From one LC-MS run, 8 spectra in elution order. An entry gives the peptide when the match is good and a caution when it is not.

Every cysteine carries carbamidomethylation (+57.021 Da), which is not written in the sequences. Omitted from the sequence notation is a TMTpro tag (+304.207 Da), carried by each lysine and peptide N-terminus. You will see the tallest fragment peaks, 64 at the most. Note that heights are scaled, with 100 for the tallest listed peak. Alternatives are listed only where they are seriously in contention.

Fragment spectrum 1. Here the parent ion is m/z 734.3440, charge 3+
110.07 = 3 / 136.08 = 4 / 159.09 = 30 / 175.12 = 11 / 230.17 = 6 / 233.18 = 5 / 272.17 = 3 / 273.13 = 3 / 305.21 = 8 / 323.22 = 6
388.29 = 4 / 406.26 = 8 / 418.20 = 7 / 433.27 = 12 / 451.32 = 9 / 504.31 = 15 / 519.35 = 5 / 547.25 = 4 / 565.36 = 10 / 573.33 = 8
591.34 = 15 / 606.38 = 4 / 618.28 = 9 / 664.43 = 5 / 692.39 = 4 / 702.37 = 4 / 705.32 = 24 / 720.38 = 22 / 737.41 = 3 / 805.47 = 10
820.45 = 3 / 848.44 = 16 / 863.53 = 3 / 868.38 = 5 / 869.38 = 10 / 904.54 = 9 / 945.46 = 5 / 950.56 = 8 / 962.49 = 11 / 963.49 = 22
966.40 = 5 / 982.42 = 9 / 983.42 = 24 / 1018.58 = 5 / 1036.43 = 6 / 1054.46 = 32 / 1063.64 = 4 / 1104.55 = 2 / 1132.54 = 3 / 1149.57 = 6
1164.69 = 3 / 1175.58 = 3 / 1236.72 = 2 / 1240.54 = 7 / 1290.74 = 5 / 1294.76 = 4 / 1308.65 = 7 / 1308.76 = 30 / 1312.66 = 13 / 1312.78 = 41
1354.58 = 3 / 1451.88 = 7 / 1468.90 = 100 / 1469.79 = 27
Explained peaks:
m/z 175.12: y1
m/z 418.20: y3
m/z 547.25: y4
m/z 618.28: y5
m/z 705.32: y6
m/z 868.38: y7
m/z 982.42: y8
m/z 433.27: b1
m/z 504.31: b2
m/z 591.34: b3
m/z 720.38: b4
m/z 848.44: b5
m/z 962.49: b6
m/z 1036.43: y9-NH3
m/z 573.33: b3-H2O
m/z 702.37: b4-H2O
m/z 945.46: b6-NH3
m/z 692.39: a4
m/z 820.45: a5
m/z 136.08: imm Y
m/z 159.09: imm W
m/z 305.21: intact tag
Candidate: QASEQNWANYSAEQN[Deamidated]R (confidence 0.90); or QASEQNWANYSAEQ[Deamidated]NR (confidence 0.10)
Chemical formula: C86[13C]7H138N26[15N]2O34 | Cleavages seen: 13 of 15 | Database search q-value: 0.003 | From protein: Gap junction alpha-1 protein (Gja1, P08050)

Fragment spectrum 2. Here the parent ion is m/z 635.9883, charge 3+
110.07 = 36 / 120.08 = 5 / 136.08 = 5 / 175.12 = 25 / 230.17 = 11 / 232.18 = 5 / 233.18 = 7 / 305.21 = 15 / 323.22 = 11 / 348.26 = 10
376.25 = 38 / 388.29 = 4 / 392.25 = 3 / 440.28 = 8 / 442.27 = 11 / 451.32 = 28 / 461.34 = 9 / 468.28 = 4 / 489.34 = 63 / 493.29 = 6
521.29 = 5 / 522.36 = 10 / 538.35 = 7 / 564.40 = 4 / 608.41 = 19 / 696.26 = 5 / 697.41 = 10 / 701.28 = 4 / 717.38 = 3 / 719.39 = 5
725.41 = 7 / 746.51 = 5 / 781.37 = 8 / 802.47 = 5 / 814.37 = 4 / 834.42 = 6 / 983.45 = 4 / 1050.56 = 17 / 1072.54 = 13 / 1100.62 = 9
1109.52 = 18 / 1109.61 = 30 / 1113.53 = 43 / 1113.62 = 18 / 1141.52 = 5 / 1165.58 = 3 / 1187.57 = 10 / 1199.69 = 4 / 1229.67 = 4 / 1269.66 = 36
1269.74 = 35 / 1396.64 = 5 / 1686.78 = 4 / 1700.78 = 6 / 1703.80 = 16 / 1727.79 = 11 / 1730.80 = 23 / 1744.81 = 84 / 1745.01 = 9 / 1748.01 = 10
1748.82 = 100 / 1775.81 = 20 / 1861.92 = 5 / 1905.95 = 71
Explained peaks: nothing assigned
Candidate: unassigned

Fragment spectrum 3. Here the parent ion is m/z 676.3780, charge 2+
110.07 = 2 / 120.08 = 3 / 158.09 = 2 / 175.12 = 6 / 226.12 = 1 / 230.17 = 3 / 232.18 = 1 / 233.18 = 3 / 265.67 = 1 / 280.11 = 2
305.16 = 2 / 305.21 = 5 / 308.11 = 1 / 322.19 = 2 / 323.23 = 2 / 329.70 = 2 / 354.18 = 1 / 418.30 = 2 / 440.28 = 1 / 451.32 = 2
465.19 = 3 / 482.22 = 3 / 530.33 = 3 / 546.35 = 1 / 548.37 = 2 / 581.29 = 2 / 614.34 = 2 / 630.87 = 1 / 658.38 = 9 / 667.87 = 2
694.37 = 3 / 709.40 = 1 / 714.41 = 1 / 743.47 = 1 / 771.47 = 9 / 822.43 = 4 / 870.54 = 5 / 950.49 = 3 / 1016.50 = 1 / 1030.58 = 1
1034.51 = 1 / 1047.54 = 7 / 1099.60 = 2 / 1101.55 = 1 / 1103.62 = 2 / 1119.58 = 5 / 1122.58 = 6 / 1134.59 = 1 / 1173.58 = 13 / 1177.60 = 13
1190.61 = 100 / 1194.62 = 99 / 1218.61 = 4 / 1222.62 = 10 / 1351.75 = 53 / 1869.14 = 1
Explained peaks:
m/z 175.12: y1
m/z 322.19: y2
m/z 482.22: y3
m/z 581.29: y4
m/z 694.37: y5
m/z 822.43: y6
m/z 950.49: y7
m/z 530.33: b2
m/z 658.38: b3
m/z 771.47: b4
m/z 870.54: b5
m/z 158.09: y1-NH3
m/z 305.16: y2-NH3
m/z 465.19: y3-NH3
m/z 743.47: a4
m/z 667.87: precursor-NH3 2+
m/z 1351.75: precursor
m/z 120.08: imm F
m/z 305.21: intact tag
Candidate: PQQLVCFR (confidence 0.90)
Chemical formula: C54[13C]7H99N15[15N]2O15S | Cleavages seen: 7 of 7 | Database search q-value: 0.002 | From protein: Dmx-like 2 (Dmxl2, F1M3W5)

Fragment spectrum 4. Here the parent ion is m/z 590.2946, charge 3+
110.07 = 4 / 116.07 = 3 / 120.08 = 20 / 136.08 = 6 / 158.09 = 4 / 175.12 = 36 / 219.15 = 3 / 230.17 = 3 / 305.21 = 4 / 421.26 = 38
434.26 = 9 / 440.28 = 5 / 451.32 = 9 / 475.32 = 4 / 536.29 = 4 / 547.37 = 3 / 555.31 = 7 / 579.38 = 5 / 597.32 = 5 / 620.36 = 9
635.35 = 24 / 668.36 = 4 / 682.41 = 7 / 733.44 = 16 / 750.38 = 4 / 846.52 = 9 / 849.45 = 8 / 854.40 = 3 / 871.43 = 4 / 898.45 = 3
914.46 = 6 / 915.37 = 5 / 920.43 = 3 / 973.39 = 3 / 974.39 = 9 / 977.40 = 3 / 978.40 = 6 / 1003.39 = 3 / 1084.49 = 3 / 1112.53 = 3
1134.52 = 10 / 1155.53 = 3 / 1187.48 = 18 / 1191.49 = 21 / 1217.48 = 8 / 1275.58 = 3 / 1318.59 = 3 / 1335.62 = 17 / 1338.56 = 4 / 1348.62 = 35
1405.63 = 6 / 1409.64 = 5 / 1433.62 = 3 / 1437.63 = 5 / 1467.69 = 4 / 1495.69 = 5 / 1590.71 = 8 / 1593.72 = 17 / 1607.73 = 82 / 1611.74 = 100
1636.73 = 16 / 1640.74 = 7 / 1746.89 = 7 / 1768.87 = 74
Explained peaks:
m/z 175.12: y1
m/z 421.26: y3
m/z 536.29: y4
m/z 635.35: y5
m/z 750.38: y6
m/z 849.45: y7
m/z 1335.62: y11
m/z 434.26: b1
m/z 597.32: b2
m/z 668.36: b3
m/z 920.43: b5
m/z 1134.52: b7
m/z 1348.62: b9
m/z 1495.69: b10
m/z 158.09: y1-NH3
m/z 1084.49: y9-NH3
m/z 1155.53: y10-NH3
m/z 1318.59: y11-NH3
m/z 1467.69: a10
m/z 1768.87: precursor
m/z 120.08: imm F
m/z 136.08: imm Y
m/z 305.21: intact tag
Candidate: EYATEVDVDFVR, carrying a sodium ion in place of a proton (+21.982 Da) at an undetermined site (confidence 0.90)

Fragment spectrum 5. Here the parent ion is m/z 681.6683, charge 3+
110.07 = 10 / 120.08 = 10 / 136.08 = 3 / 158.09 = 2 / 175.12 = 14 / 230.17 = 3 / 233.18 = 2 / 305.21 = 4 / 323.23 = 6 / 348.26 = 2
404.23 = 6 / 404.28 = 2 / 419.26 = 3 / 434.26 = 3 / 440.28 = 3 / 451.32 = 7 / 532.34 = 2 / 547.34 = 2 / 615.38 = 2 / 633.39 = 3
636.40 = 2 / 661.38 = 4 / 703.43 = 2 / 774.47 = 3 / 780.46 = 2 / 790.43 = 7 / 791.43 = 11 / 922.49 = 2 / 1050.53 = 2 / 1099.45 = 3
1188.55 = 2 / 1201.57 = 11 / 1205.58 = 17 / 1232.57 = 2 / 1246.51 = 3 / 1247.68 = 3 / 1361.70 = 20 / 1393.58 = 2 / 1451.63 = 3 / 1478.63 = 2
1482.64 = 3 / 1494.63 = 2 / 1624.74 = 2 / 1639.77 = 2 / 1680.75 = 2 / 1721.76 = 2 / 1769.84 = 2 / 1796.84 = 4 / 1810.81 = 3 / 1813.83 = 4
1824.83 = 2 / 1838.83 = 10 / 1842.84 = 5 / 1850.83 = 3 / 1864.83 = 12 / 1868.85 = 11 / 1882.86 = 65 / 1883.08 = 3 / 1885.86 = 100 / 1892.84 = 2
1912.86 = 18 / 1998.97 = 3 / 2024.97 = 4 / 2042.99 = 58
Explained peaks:
m/z 175.12: y1
m/z 404.23: y4
m/z 1624.74: y14
m/z 419.26: b1
m/z 532.34: b2
m/z 633.39: b3
m/z 780.46: b4
m/z 1639.77: b11
m/z 158.09: y1-NH3
m/z 1099.45: y10-NH3
m/z 1246.51: y11-NH3
m/z 1393.58: y12-NH3
m/z 1494.63: y13-NH3
m/z 615.38: b3-H2O
m/z 2042.99: precursor
m/z 120.08: imm F
m/z 305.21: intact tag
Candidate: NITFFSTNCVEGTAR + a sodium ion in place of a proton (+21.982 Da) (site open) (confidence 0.40)

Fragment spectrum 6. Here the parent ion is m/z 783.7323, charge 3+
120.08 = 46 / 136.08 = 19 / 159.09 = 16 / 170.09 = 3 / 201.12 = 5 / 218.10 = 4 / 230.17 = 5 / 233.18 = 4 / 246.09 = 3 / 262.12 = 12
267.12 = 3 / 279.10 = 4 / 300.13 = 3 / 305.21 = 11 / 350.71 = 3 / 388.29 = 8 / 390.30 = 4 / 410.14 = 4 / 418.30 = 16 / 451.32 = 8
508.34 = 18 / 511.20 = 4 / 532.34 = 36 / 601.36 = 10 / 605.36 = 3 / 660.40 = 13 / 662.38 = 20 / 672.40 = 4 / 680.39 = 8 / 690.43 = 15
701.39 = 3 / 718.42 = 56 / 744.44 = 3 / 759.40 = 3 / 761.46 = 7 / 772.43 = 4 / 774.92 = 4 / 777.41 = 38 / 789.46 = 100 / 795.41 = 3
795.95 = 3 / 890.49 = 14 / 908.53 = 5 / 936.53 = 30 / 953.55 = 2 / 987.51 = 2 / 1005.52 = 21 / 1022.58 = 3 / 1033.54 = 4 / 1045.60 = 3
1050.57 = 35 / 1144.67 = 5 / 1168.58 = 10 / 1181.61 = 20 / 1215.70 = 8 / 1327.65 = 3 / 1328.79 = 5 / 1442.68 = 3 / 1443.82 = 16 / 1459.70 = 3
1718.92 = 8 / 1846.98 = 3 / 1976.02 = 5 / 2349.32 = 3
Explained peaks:
m/z 451.32: y1
m/z 508.34: y2
m/z 605.36: y3
m/z 662.38: y4
m/z 777.41: y5
m/z 890.49: y6
m/z 1005.52: y7
m/z 1168.58: y8
m/z 418.30: b1
m/z 532.34: b2
m/z 718.42: b3
m/z 789.46: b4
m/z 936.53: b5
m/z 1050.57: b6
m/z 1181.61: b7
m/z 1459.70: b9
m/z 759.40: y5-H2O
m/z 987.51: y7-H2O
m/z 701.39: b3-NH3
m/z 772.43: b4-NH3
m/z 1033.54: b6-NH3
m/z 1327.65: b8-NH3
m/z 1442.68: b9-NH3
m/z 390.30: a1
m/z 690.43: a3
m/z 761.46: a4
m/z 908.53: a5
m/z 1022.58: a6
m/z 218.10: internal-NM-CO
m/z 246.09: internal-NM
m/z 262.12: internal-FN
m/z 279.10: internal-YD
m/z 410.14: internal-MYD
m/z 120.08: imm F
m/z 136.08: imm Y
m/z 159.09: imm W
m/z 305.21: intact tag
Candidate: LNWAFNMYDLDGD[Dehydrated]GK (confidence 0.65); or LNWAFNMYDLD[Dehydrated]GDGK (confidence 0.25)
From protein: Visinin-like protein 1 (Vsnl1, P62762)

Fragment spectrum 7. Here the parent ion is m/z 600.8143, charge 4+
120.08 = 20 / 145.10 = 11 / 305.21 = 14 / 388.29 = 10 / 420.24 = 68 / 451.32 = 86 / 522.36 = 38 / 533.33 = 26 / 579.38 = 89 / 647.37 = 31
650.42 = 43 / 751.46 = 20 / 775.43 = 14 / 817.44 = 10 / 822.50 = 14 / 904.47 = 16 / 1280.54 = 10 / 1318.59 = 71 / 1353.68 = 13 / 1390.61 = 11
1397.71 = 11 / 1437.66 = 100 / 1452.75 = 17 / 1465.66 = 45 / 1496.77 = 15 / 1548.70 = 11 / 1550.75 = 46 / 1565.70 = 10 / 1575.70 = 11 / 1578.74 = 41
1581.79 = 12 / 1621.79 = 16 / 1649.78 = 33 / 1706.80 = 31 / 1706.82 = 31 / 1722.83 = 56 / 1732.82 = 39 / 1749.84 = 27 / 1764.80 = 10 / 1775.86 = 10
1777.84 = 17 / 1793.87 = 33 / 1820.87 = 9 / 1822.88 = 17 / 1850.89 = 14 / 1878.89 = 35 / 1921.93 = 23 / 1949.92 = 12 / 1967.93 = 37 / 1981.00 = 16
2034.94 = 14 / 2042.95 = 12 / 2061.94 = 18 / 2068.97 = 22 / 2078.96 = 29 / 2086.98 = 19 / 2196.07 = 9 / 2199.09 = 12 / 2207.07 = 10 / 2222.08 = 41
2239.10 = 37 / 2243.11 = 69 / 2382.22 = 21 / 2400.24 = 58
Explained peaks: nothing assigned
Candidate: none found

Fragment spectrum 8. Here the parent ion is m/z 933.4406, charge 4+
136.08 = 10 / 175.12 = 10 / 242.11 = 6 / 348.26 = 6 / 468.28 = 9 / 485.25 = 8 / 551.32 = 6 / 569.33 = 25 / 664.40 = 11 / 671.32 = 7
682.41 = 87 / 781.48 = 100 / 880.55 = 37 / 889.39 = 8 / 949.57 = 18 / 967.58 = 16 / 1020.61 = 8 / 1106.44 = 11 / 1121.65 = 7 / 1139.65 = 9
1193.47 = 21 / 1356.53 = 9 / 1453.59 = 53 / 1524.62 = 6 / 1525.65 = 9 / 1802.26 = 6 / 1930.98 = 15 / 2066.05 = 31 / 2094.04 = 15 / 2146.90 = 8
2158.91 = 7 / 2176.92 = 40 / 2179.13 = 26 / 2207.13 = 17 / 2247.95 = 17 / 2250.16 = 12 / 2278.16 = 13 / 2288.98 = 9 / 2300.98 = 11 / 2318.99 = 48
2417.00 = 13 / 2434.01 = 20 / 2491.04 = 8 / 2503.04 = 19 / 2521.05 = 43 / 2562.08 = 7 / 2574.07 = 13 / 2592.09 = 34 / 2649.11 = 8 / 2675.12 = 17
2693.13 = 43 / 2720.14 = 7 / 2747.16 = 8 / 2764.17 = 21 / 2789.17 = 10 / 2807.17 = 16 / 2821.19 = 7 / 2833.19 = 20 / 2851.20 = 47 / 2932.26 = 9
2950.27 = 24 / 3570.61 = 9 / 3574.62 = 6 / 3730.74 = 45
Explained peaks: nothing assigned
Candidate: not identified

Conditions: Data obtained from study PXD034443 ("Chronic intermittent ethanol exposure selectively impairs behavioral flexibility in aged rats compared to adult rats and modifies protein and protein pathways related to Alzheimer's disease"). Sampled organism(s): Rattus norvegicus. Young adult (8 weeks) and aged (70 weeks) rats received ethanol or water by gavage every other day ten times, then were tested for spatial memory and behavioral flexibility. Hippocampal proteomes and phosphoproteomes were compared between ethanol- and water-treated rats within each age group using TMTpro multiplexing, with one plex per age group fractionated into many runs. Conditions of this sample: material: hippocampus; time: aged (70 weeks old at start); tmt mix: ethanol gavage and water gavage rats; fraction: 11. Digestion: trypsin. What were the spectra measured on? Q Exactive HF.